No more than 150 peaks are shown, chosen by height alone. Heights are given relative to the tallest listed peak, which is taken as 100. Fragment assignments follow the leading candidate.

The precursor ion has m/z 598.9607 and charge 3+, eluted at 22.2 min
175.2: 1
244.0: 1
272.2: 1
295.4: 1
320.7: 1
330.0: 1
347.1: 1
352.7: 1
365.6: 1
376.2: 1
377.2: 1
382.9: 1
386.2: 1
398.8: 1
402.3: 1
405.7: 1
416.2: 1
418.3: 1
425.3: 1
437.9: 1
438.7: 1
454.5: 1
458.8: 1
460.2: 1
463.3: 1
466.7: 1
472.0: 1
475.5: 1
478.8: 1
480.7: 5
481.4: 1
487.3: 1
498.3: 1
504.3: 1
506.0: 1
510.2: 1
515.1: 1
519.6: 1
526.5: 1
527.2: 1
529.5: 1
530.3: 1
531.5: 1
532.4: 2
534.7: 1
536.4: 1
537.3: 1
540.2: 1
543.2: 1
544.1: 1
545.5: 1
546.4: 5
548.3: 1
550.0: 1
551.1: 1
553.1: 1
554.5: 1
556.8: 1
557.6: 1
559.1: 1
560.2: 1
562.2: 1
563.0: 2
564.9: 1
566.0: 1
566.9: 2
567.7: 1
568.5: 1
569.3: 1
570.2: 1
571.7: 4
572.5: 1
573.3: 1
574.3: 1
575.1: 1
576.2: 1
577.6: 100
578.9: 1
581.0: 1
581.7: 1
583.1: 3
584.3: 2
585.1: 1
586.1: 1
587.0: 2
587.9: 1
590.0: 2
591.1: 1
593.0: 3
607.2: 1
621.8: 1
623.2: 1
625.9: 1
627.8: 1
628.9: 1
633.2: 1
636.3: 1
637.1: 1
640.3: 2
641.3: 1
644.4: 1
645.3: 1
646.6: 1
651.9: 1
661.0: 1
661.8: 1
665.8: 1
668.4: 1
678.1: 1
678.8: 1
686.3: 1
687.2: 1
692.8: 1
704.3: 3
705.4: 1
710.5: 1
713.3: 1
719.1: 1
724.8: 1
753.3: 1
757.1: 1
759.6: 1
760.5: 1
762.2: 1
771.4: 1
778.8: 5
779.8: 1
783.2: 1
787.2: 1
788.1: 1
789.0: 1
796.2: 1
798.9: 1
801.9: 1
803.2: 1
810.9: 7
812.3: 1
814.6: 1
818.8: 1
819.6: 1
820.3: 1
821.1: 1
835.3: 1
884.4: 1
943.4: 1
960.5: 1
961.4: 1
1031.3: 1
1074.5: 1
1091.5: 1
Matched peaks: y6 at 704.3, b7^2+ at 480.7, b8^2+ at 546.4, b13^2+ at 810.9, precursor-18^3+ at 593.0, y6 isotope at 705.4
Possible sequences:
- [TMT6plex]-REGTGTEMPM[Oxidation]IGDR | 85%
Modifications: a TMT 6/10/11-plex tag on the N-terminus and oxidation on M10 | Chemical formula: C69[13C]4H124N21[15N]O26S2 | Precursor error: -0.0 ppm | Explained intensity: 11% | Bonds covered: 3 of 13 | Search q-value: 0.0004 | Protein match: Peptidyl-prolyl cis-trans isomerase FKBP4 (FKBP4, Q02790) | Position in protein: 39-52 | Protein's organism: Homo sapiens | Precursor neutral mass: 1793.860 Da | Stretches of unproven order: R1-E7, P9-D13

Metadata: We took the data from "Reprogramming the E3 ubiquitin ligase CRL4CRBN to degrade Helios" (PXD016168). The sample comes from Homo sapiens. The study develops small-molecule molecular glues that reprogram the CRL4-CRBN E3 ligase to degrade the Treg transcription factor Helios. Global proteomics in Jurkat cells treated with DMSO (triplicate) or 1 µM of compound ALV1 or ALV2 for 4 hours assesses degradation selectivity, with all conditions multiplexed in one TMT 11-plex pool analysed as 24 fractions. Recorded for this sample: run type: fraction series; strain: Jurkat; material: cells; health: T-cell acute lymphoblastic leukemia cell line; time: 4 hours; tmt channels: vehicle (DMSO) x3, ALV1 1 µM, ALV2 1 µM; fraction: 1. Digestion enzyme: trypsin. The mass spectrometer used was Orbitrap Fusion Lumos, with CID as the fragmentation method. The fragment scans are low resolution (about ±0.5 m/z).